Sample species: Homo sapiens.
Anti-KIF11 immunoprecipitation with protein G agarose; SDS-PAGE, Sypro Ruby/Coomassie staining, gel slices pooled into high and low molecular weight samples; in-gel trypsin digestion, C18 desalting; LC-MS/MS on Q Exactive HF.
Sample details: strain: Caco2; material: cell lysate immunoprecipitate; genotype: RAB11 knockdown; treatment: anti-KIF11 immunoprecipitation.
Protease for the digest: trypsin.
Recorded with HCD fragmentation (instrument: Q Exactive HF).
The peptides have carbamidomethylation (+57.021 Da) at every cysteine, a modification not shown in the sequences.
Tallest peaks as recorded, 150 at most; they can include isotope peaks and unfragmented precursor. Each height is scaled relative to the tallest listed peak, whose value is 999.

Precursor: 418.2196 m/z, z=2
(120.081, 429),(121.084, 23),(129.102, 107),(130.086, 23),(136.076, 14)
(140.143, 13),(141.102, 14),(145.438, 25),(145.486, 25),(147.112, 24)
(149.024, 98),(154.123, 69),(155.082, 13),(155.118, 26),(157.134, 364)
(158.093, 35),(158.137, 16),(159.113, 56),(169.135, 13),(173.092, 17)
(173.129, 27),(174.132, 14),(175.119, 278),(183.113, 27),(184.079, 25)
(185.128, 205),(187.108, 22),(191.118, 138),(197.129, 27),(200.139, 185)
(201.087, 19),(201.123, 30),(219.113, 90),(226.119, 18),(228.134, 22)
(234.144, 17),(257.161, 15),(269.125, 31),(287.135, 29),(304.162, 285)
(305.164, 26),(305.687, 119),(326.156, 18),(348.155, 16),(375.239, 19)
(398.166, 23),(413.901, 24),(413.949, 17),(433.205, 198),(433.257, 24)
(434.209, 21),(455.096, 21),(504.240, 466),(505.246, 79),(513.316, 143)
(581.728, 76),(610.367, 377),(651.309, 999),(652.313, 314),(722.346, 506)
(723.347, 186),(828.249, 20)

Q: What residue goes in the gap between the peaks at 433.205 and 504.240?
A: Between the peaks lies a gap of 71.035, matching alanine (A), for which the residue mass is 71.037.

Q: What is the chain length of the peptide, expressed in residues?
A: A total of 7 residues.

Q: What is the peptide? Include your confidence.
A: LAFAEER
Confidence: 0.99

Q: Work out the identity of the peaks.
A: 175.12 (y1), 304.16 (y2), 433.21 (y3), 504.24 (y4), 651.31 (y5), 326.16 (y5^2), 722.35 (y6), 185.13 (b2), 158.09 (y1-17), 287.14 (y2-17), 157.13 (a2), 173.09 (int AE-28), 191.12 (int AF-28), 201.09 (int AE), 219.11 (int AF), 348.16 (int FAE), 120.08 (immonium F), 121.08 (immonium F+i), 158.14 (a2+i), 305.16 (y2+i), 434.21 (y3+i), 505.25 (y4+i), 652.31 (y5+i), 723.35 (y6+i)

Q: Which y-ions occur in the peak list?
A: y1, y2, y3, y4, y5 and y6.

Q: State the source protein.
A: Centromere protein F (CENPF, P49454), residues 1089 to 1095.